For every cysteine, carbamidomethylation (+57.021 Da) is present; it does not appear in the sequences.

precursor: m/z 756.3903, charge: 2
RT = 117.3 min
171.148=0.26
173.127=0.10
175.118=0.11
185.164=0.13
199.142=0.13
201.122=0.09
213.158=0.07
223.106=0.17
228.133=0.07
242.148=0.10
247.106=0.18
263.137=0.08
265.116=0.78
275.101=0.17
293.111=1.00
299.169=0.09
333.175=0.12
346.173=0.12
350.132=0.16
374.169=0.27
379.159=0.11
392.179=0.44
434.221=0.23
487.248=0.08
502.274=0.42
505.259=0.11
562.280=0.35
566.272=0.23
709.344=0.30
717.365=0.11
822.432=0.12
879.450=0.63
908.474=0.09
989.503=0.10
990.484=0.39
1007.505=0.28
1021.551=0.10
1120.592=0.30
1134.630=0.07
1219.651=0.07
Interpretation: EYVIQGLFGATGEK 99%
Modifications: none
Chemical formula: C69H106N16O22
Calculated monoisotopic mass: 1510.7668 Da
Mass error: -0.5 ppm
Matched intensity: 72%
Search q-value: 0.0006
Measured neutral mass: 1510.766 Da
Stretches of unproven order: E1-Y2, G12-K14
Identified fragments: internal VI-CO 185.164 | internal VI 213.158 | internal IQ 242.148 | internal YV 263.137 | a2 265.116 | b2-H2O 275.101 | b2 293.111 | internal IQG 299.169 | y3 333.175 | y7-H2O++ 346.173 | b3-H2O 374.169 | b3 392.179 | y4 434.221 | b4-H2O 487.248 | b4 505.259 | y6 562.280 | y7 709.344 | y8 822.432 | y9 879.450 | b9-H2O 989.503 | b9-NH3 990.484 | b9 1007.505 | y11 1120.592 | y12 1219.651

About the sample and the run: The peptides come from proteins digested with trypsin. Instrument used: Q Exactive.